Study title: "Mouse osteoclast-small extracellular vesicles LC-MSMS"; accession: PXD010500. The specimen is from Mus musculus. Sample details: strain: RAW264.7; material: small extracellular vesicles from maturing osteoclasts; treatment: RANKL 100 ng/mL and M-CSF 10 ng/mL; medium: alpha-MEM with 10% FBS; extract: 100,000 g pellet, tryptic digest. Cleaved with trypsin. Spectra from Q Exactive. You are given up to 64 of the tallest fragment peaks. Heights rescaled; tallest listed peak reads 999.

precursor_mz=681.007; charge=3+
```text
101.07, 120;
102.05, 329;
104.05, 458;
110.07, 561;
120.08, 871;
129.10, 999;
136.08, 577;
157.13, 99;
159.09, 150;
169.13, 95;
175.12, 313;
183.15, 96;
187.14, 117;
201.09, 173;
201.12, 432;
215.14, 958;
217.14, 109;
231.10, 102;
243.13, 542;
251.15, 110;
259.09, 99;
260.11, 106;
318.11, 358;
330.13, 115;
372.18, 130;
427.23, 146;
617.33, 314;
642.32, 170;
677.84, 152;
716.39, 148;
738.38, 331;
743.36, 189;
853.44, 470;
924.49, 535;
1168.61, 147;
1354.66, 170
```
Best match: LEEALMADMLAHVEELAR - 99%
Modified residues: none
Molecular formula: C87H145N23O29S2
Matched intensity: 61%
Species: Mus musculus
Measured neutral mass: 2039.999 Da
Stretches of unproven order: L1-E2, A4-L5, M9-L10, E14-A17
Annotated peaks:
```text
101.07, 120 (n/a);
102.05, 329 (imm(E));
104.05, 458 (imm(M));
110.07, 561 (imm(H));
120.08, 871 (n/a);
129.10, 999 (n/a);
136.08, 577 (n/a);
157.13, 99 (n/a);
159.09, 150 (n/a);
169.13, 95 (n/a);
175.12, 313 (y1);
183.15, 96 (n/a);
187.14, 117 (n/a);
201.09, 173 (int. EA);
201.12, 432 (n/a);
215.14, 958 (a2);
217.14, 109 (n/a);
231.10, 102 (int. EE-CO);
243.13, 542 (b2);
251.15, 110 (n/a);
259.09, 99 (int. EE);
260.11, 106 (n/a);
318.11, 358 (int. MAD);
330.13, 115 (int. EEA);
372.18, 130 (b3);
427.23, 146 (y7^2);
617.33, 314 (y5);
642.32, 170 (y11^2);
677.84, 152 (y12^2);
716.39, 148 (y6);
738.38, 331 (n/a);
743.36, 189 (y13^2);
853.44, 470 (y7);
924.49, 535 (y8);
1168.61, 147 (y10);
1354.66, 170 (y12)
```